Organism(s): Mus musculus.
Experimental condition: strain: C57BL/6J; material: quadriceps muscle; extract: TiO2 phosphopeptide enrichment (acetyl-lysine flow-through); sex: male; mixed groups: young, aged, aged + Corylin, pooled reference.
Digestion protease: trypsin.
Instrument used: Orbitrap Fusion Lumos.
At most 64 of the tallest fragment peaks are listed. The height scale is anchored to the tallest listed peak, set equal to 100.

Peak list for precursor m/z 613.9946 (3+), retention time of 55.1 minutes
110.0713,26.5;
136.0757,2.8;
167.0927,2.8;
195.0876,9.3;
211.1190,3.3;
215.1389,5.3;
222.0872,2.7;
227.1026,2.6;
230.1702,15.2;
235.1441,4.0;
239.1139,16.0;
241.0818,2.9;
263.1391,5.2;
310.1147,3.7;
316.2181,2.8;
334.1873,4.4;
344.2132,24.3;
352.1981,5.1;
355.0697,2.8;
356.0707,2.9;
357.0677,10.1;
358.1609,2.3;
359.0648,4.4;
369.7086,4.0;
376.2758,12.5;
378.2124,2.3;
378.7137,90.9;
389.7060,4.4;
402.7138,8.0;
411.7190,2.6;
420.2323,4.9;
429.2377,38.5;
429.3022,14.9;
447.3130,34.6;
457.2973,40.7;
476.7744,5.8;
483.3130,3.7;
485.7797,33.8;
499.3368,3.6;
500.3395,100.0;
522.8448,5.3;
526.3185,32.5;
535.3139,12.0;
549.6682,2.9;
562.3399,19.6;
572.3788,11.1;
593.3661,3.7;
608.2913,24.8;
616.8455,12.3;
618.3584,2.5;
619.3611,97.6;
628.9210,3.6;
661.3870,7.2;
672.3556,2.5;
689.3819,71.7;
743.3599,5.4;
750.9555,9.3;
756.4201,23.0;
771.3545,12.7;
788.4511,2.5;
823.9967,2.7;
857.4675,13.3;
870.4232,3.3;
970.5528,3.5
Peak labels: 110.0713 -> imm(H), 136.0757 -> imm(Y), 167.0927 -> internal HG-CO, 195.0876 -> internal HG, 211.1190 -> internal TH-CO, 215.1389 -> internal IT, 230.1702 -> whole tag, 235.1441 -> internal YV-CO, 239.1139 -> internal TH, 263.1391 -> internal YV, 310.1147 -> internal HGD, 316.2181 -> a1, 334.1873 -> internal ITH-H2O, 344.2132 -> b1, 352.1981 -> internal ITH, 369.7086 -> y5-H2O 2+, 376.2758 -> y1, 378.7137 -> y5 2+, 420.2323 -> y6-H2O 2+, 429.2377 -> y6 2+, 429.3022 -> a2, 447.3130 -> y2, 457.2973 -> b2, 476.7744 -> y7-H2O 2+, 485.7797 -> y7 2+, 535.3139 -> y8 2+, 562.3399 -> y3, 608.2913 -> b3, 616.8455 -> y9 2+, 619.3611 -> y4, 743.3599 -> a4, 756.4201 -> y5, 771.3545 -> b4, 857.4675 -> y6, 870.4232 -> b5, 970.5528 -> y7
Assignment: [+229.1629]-NIC[+47.9847]YVITHGDAK[+229.1629]
Estimated confidence: 90%
Alternative assignments: none
Theoretical neutral mass: 1838.9602 Da
Share of listed intensity explained: 67%
Neutral mass: 1838.962 Da
Stretches of unproven order: none